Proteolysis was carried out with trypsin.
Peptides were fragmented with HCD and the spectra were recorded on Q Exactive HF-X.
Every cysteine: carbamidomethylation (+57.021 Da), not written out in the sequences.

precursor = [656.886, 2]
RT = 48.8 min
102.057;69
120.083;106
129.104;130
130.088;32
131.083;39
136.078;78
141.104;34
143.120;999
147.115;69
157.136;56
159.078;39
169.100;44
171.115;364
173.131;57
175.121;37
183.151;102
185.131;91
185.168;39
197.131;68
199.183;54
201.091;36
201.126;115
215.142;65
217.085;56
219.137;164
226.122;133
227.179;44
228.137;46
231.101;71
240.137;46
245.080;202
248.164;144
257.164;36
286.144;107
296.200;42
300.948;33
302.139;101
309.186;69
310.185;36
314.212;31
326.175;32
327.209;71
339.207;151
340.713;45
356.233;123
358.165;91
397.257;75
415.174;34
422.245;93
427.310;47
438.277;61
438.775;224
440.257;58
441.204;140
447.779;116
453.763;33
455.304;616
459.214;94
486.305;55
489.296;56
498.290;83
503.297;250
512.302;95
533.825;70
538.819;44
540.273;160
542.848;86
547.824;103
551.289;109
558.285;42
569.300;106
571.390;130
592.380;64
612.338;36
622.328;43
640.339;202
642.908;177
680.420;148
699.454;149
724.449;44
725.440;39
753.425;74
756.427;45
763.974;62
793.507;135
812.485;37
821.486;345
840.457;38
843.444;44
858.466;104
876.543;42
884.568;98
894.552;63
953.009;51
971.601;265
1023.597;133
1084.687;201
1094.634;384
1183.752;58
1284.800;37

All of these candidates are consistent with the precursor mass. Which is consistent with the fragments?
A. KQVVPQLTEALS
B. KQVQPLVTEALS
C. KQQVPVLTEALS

KQVVPQLTEALS, choice A. Matched fragment ions of the b and y series: 15 for A, 11 for B and 12 for C.

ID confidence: 99%
Fragment ions: y2 at 219.137 | y8 at 858.466 | b2 at 257.164 | b3 at 356.233 | b4 at 455.304 | b6 at 680.420 | b6^2+ at 340.713 | b7 at 793.507 | b7^2+ at 397.257 | b8 at 894.552 | b8^2+ at 447.779 | b9 at 1023.597 | b9^2+ at 512.302 | b10 at 1094.634 | b10^2+ at 547.824 | y2-H2O at 201.126 | y8-H2O at 840.457 | b2-NH3 at 240.137 | b3-NH3 at 339.207 | b4-NH3 at 438.277 | b8-H2O at 876.543 | b8-H2O^2+ at 438.775 | b9-H2O^2+ at 503.297 | b10-H2O^2+ at 538.819 | a4 at 427.310 | int. VVP at 296.200 | int. TEA at 302.139 | int. QVV at 327.209 | int. PQLT at 440.257 | int. PQLTE at 569.300 | int. PQLTEA at 640.339 | Imm-E at 102.057